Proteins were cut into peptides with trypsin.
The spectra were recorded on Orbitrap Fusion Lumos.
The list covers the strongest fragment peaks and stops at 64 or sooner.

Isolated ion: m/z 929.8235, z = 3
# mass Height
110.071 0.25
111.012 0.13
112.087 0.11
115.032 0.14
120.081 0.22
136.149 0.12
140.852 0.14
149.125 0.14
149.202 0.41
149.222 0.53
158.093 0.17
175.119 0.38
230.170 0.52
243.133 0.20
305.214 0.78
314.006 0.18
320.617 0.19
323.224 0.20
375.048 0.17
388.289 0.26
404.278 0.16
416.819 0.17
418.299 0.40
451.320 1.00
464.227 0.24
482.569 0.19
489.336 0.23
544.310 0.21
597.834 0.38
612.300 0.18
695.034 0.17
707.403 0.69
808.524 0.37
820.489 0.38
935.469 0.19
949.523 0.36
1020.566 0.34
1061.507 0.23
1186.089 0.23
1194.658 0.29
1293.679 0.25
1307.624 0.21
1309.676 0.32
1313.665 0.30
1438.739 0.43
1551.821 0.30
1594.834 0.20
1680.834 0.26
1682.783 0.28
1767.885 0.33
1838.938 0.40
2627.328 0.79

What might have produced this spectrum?
[TMTpro]-LAW[Dioxidation]LEASEIEDEEEK[TMTpro]ISR - highly likely, 90%

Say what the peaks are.
tag ion 305.21 | b3 707.40 | y9 1438.74 | y13 1838.94 | b1 418.30 | y7++ 597.83 | y1 175.12 | b4 820.49 | b5 949.52 | b6 1020.57 | y12 1767.89 | y8 1309.68 | y10 1551.82 | y7 1194.66 | y11 1680.83 | b2 489.34 | y1-NH3 158.09 | y4++ 404.28 | Imm-R-NH3 112.09

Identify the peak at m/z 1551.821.
The m/z 1551.821 peak is y10, meaning the last 10 residues (IEDEEEKISR), charge 1+.

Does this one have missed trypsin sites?
The sequence shows 1: after K15.

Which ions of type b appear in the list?
b1, b2, b3, b4, b5 and b6.